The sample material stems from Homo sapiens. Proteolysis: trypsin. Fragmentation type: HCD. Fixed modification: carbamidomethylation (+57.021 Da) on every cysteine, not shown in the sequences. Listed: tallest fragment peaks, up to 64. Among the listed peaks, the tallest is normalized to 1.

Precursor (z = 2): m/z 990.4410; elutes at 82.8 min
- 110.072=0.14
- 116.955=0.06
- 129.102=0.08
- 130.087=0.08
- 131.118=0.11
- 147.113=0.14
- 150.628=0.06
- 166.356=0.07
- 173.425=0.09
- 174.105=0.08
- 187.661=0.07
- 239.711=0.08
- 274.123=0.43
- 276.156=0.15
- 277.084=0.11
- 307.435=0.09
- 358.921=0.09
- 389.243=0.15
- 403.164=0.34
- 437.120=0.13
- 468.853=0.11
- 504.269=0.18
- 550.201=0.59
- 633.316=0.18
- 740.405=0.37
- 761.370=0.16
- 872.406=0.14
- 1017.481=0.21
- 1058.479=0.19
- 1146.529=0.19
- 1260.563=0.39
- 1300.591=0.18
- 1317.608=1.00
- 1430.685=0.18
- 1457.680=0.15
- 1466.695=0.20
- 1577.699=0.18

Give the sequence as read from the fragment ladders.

From precursor m/z 990.4410 and charge 2+, the neutral mass comes to 1978.867 Da.

y-ion series, C-terminus onward, starting at 19.018 (water plus a proton):
y1 147.113: +128.095 = K
y2 276.156: +129.043 = E
y3 389.243: +113.087 = L/I
y4 504.269: +115.026 = D
y5 633.316: +129.047 = E
y6 761.370: +128.054 = Q
y8 1017.481: +256.111 = tentatively Q + Q
y9 1146.529: +129.048 = E
y10 1260.563: +114.034 = N
y12 1430.685: +170.122 = a gap that could be A + V, or G + L/I
MH+ exceeds the last y ion by 549.19, corresponding to unidentified residues

b ladder as read from the N-terminus, with a proton (1.007) as the base:
b2 274.123: +273.116 = a gap that could be C(+57.02) + L/I, or S + W
b3 403.164: +129.041 = E
b4 550.201: +147.037 = M(+15.99)

That gives [273.116 Da]EM[Oxidation][170.122 Da]NE[256.111 Da]QEDLEK; these steps do not settle the rest. Read L as L or I.

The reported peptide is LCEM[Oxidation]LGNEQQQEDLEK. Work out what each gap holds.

273.116: LC[Carbamidomethyl], 273.115 by calculation
170.122: LG, 170.106 by calculation
256.111: QQ, 256.117 by calculation
The peptide's calculated mass is 1978.861 Da.

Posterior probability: 99%
Fragment assignments: 129.102 y1-H2O; 130.087 y1-NH3; 147.113 y1; 274.123 b2; 276.156 y2; 277.084 EM[Oxidation] internal; 389.243 y3; 403.164 b3; 437.120 CEM[Oxidation] internal; 504.269 y4; 550.201 b4; 633.316 y5; 761.370 y6; 872.406 y7-NH3; 1017.481 y8; 1146.529 y9; 1260.563 y10; 1317.608 y11; 1430.685 y12; 1577.699 y13